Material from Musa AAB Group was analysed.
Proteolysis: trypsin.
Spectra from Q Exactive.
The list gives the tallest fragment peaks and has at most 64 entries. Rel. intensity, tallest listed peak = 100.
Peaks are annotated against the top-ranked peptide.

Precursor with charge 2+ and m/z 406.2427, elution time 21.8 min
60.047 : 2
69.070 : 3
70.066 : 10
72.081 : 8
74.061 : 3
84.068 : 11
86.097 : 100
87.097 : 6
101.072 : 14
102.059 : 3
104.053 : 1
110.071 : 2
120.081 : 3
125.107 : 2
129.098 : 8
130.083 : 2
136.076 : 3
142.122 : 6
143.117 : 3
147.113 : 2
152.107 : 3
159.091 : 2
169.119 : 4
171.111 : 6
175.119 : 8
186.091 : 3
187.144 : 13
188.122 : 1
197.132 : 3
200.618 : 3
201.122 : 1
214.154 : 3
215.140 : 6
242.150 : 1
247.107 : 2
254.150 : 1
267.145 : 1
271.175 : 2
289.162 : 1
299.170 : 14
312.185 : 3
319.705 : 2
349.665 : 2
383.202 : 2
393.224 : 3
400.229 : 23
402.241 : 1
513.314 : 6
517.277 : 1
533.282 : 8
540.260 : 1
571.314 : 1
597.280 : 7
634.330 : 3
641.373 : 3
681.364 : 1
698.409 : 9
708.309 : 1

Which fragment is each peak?
Imm-P = 70.066; Imm-L/I = 86.097; Imm-Q = 101.072; a2 = 143.117; b2 = 171.111; y1 = 175.119; int. QI-28 = 214.154; int. QI = 242.150; a3 = 271.175; b3 = 299.170; y3-17 = 383.202; y3 = 400.229; y4 = 513.314; y5 = 641.373; y6-17 = 681.364

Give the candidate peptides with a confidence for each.
IGQIPQR
Certainty: 90%

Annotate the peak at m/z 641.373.
m/z 641.373, ion y5, the last 5 residues (QIPQR), charge 1+.

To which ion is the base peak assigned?
The peak at m/z 86.097 is assigned to Imm-L/I, which represents the immonium ion of leucine or isoleucine.

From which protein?
(wild Malaysian banana) hypothetical protein (GSMUA_98960.1, A0A8D6ZL75, Musa acuminata), residues 289 to 295 (shared; other genes: 5).